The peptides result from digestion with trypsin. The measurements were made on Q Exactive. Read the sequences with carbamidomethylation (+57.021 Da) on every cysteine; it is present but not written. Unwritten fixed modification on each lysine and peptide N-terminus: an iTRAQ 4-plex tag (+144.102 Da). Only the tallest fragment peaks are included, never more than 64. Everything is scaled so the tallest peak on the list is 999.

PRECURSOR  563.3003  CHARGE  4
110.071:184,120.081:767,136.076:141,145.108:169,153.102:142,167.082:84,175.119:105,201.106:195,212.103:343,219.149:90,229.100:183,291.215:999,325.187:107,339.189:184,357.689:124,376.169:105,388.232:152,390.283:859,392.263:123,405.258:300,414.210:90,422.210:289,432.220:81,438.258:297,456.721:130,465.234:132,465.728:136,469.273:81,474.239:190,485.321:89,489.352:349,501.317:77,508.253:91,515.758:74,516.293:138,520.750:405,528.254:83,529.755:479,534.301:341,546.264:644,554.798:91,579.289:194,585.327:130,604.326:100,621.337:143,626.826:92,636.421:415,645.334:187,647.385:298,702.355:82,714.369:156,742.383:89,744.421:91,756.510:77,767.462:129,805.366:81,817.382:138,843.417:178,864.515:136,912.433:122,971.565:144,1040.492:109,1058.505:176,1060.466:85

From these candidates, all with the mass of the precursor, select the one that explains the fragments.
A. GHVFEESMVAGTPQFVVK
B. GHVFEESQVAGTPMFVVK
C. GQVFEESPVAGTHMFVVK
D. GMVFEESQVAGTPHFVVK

B
b and y ions matched: 12 for A, 17 for B, 6 for C and 5 for D.

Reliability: 0.99
Fragment annotation: imm. H = 110.07; imm. F = 120.08; intact tag = 145.11; PM-CO internal = 201.11; PM internal = 229.10; y(1) = 291.22; b(2) = 339.19; b(5)++ = 357.69; PMF internal = 376.17; y(2) = 390.28; b(6)++ = 422.21; b(3) = 438.26; b(7)-H2O++ = 456.72; b(7)++ = 465.73; y(3) = 489.35; b(8)-H2O++ = 520.75; b(8)++ = 529.76; b(9)++ = 579.29; b(4) = 585.33; y(4) = 636.42; b(5) = 714.37; y(5) = 767.46; b(6) = 843.42; y(6) = 864.52; b(7)-H2O = 912.43; b(8)-H2O = 1040.49; b(8) = 1058.51